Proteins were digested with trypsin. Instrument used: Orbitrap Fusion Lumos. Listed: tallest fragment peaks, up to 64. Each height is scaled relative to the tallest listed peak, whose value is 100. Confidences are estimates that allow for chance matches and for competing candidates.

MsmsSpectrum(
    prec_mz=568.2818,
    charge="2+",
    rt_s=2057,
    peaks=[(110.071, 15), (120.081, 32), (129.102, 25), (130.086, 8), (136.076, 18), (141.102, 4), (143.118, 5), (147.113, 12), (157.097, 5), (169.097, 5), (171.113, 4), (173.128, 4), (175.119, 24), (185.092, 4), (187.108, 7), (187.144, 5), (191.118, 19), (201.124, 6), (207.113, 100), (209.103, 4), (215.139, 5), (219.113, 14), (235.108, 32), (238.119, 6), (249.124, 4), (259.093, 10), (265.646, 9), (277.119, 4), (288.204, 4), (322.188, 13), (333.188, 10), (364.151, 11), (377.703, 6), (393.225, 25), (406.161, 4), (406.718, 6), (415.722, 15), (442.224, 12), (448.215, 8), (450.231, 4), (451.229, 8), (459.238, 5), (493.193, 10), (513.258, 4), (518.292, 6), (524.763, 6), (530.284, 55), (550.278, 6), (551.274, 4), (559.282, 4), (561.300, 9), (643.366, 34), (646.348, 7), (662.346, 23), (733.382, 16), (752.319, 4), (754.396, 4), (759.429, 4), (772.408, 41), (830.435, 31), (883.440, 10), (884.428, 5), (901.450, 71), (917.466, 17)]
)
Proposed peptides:
  SFEEIHAFR, near certain, 99%
Mods: none
Elemental formula: C52H74N14O15
Calculated mass: 1134.5458 Da
Precursor mass error: +2.9 ppm
Intensity explained: 66%
Neutral mass: 1134.549 Da
Residues whose order the peaks leave open: none
Peak identities:
m/z 207.113: a2+
m/z 901.450: y7+
m/z 530.284: y4+
m/z 772.408: y6+
m/z 643.366: y5+
m/z 235.108: b2+
m/z 120.081: immonium F
m/z 393.225: y3+
m/z 175.119: y1+
m/z 191.118: AF-CO internal
m/z 110.071: immonium H
m/z 219.113: AF internal
m/z 322.188: y2+
m/z 442.224: y7-H2O++
m/z 364.151: b3+
m/z 259.093: EE internal
m/z 493.193: b4+
m/z 883.440: y7-H2O+
m/z 265.646: y4++
m/z 451.229: y7++
m/z 524.763: y8++
m/z 377.703: y6-H2O++
m/z 884.428: y7-NH3+
m/z 406.161: FEE internal
m/z 277.119: FE internal
m/z 249.124: FE-CO internal
m/z 754.396: y6-H2O+
m/z 209.103: HA internal
m/z 513.258: y4-NH3+